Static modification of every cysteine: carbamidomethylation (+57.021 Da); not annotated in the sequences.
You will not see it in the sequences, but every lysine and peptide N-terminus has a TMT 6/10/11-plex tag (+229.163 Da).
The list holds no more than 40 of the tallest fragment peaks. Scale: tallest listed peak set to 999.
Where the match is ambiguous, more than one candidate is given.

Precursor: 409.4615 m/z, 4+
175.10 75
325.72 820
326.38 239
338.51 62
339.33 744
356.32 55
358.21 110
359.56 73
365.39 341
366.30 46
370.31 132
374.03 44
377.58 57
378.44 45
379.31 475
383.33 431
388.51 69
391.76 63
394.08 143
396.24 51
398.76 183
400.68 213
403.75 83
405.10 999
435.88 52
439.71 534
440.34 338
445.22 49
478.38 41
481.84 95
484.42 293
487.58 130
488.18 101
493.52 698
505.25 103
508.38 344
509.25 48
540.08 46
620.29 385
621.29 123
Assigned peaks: 175.10 y(1) +R | 325.72 y(5)++ | 383.33 y(6)++ +D | 439.71 y(7)++ +L | 508.38 y(8)++ +H | 339.33 y(8)+++ | 358.21 b(1) +Q | 505.25 b(2) +F | 620.29 b(3) +D | 379.31 b(4)++ +H | 435.88 b(5)++ +L | 493.52 b(6)++ +D | 445.22 y(3)-NH3 | 488.18 b(2)-NH3 | 484.42 b(6)-H2O++ | 405.10 precursor-H2O++++ | 621.29 b(3) isotope
Top hit: QFDHLDSTMRR
Probability: 99%
Modified residues: only the fixed ones
Formula: C66[13C]4H112N21[15N]O21S
Theoretical neutral mass: 1633.8198 Da
Matched intensity: 71%
Backbone bonds with an ion: 7 of 10
Taxon: Rattus norvegicus
Order not fixed by the main ion series: S7-R10

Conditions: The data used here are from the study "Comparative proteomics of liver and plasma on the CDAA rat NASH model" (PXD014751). Sample origin: Rattus norvegicus. Experimental condition: strain: Han Wistar (RjHan:WI); time: 12 weeks on diet; diet: CDAA and CSAA animals mixed in one TMT plex. Enzyme used for proteolysis: trypsin. These are CID spectra acquired on Orbitrap Fusion Lumos. Fragments were measured at unit resolution, so match them within 0.5 m/z.